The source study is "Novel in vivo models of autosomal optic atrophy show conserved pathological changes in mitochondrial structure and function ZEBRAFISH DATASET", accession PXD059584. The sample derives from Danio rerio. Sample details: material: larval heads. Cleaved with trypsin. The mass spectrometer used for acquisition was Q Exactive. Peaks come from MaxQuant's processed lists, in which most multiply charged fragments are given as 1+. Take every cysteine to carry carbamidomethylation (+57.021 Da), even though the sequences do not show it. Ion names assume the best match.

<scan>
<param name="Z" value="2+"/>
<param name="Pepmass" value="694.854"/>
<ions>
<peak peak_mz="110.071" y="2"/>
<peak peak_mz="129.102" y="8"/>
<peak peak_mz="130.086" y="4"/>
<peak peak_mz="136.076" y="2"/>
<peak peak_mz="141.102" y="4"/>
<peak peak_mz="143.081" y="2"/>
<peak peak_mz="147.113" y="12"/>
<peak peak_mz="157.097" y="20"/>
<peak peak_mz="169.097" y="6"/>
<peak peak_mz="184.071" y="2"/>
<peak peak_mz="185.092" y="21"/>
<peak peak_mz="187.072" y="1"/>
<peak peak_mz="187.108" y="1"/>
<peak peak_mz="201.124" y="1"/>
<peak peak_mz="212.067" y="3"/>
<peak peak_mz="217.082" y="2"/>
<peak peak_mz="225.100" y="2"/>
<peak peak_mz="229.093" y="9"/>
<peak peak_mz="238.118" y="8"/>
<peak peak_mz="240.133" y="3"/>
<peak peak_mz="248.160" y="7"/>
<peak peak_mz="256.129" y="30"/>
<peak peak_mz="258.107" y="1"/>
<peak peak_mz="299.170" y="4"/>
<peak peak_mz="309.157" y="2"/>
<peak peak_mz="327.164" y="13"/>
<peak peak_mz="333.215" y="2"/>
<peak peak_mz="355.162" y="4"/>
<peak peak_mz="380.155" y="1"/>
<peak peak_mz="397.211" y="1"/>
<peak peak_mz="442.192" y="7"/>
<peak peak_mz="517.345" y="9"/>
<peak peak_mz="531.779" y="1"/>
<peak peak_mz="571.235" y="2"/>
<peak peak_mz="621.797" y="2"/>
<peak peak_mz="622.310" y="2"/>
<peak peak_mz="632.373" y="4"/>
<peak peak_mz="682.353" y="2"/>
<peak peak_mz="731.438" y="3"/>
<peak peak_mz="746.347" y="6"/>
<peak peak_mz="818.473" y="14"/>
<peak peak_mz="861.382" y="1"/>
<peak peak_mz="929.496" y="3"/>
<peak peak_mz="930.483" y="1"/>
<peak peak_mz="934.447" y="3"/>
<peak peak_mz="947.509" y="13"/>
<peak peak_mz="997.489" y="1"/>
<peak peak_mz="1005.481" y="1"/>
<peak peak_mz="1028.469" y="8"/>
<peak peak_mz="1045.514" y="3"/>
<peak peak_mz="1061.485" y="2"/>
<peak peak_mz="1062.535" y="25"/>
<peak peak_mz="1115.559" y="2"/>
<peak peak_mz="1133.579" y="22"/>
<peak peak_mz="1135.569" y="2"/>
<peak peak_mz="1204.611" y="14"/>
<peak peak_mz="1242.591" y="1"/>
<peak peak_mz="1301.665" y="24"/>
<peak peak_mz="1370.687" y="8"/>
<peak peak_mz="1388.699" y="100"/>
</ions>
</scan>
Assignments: 147.11 [y1], 248.16 [y2], 517.35 [y4], 632.37 [y5], 731.44 [y6], 818.47 [y7], 947.51 [y8], 1062.54 [y9], 531.78 [y9²⁺], 1133.58 [y10], 1204.61 [y11], 1301.67 [y12], 185.09 [b2], 256.13 [b3], 327.16 [b4], 442.19 [b5], 571.24 [b6], 1028.47 [b10], 1242.59 [b12], 621.80 [b12²⁺], 129.10 [y1-H2O], 130.09 [y1-NH3], 929.50 [y8-H2O], 930.48 [y8-NH3], 1045.51 [y9-NH3], 1115.56 [y10-H2O], 238.12 [b3-H2O], 309.16 [b4-H2O], 157.10 [a2], 299.17 [a4], 1388.70 [parent], 141.10 [PA-CO internal], 143.08 [AA internal], 169.10 [PA internal], 187.07 [AD internal], 187.11 [SV internal], 217.08 [ES internal], 240.13 [PAA internal], 258.11 [AAD internal], 355.16 [PAAD internal]
Match: SPAADESVDRITK, 0.99
Monoisotopic mass: 1387.6943 Da
Backbone bonds with an ion: 12 of 12
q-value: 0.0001
Measured neutral mass: 1387.693 Da